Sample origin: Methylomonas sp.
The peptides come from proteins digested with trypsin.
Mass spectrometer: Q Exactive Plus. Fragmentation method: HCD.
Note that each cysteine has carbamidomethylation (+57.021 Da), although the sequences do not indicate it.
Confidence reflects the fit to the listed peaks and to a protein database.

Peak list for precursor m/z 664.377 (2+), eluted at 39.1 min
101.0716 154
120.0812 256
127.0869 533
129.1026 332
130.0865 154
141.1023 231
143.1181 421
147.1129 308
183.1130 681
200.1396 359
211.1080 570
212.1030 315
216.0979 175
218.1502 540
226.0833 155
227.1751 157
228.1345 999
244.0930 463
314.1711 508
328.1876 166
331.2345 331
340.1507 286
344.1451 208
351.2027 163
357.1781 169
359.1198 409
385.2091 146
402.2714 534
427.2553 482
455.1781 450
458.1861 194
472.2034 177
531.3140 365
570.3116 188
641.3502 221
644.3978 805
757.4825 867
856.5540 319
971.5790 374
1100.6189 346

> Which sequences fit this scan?
LNEDVILEAIAK (secure, 99%)

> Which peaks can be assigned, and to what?
147.1129 is y1+, 218.1502 is y2+, 331.2345 is y3+, 402.2714 is y4+, 531.3140 is y5+, 644.3978 is y6+, 757.4825 is y7+, 856.5540 is y8+, 971.5790 is y9+, 1100.6189 is y10+, 228.1345 is b2+, 357.1781 is b3+, 472.2034 is b4+, 129.1026 is y1-H2O+, 130.0865 is y1-NH3+, 211.1080 is b2-NH3+, 340.1507 is b3-NH3+, 455.1781 is b4-NH3+, 200.1396 is a2+, 216.0979 is internal NE-CO, 226.0833 is internal NE-H2O, 227.1751 is internal IL, 244.0930 is internal NE, 314.1711 is internal LEA, 328.1876 is internal DVI, 344.1451 is internal EDV, 359.1198 is internal NED, 385.2091 is internal EAIA, 427.2553 is internal ILEA, 458.1861 is internal NEDV

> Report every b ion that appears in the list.
b2, b3 and b4.

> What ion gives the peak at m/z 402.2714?
The peak at m/z 402.2714 is the ion y4+, which here means the last 4 residues (AIAK), charge 1+.

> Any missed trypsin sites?
None present.

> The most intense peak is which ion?
The ion b2+ accounts for m/z 228.1345: the first 2 residues (LN), charge 1+.